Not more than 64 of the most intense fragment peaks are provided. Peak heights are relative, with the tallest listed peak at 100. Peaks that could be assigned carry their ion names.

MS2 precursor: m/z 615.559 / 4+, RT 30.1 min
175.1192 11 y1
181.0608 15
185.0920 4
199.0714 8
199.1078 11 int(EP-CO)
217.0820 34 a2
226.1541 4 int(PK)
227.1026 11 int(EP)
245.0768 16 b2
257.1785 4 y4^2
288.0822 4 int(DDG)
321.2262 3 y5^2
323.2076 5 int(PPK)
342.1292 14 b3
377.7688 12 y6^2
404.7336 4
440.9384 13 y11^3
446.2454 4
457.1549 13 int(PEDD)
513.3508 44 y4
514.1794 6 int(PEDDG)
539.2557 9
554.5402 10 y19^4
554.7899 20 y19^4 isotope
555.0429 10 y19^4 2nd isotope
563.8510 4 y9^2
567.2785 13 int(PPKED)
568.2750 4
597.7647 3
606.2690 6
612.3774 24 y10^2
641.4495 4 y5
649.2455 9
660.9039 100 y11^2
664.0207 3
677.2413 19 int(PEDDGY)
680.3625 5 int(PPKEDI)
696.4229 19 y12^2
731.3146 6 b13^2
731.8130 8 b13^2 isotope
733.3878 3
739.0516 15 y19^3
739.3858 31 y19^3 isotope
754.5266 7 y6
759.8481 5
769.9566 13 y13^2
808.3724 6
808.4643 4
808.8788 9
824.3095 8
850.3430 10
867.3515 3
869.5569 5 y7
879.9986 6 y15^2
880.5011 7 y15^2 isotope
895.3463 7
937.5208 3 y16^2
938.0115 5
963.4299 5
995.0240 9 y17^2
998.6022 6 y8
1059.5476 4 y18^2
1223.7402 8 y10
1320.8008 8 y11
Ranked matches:
1. DEPEDDGYFAPPKEDIKPLKR [firm]
Modified residues: none
Elemental formula: C110H167N27O37
Monoisotopic mass: 2458.2016 Da
Share of listed intensity explained: 81%
Backbone bonds with an ion: 16 of 20
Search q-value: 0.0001
Measured neutral mass: 2458.207 Da
Order not fixed by the main ion series: D1-E2, G7-Y8, P18-K20

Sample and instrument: Sample organism: Mus musculus. Experimental condition: strain: B16F10; material: cells; genotype: stable expression of TurboID-MFN2; extract: streptavidin pull-down of biotinylated proteins. The digest was prepared with trypsin. Spectra from Q Exactive, fragmentation method HCD.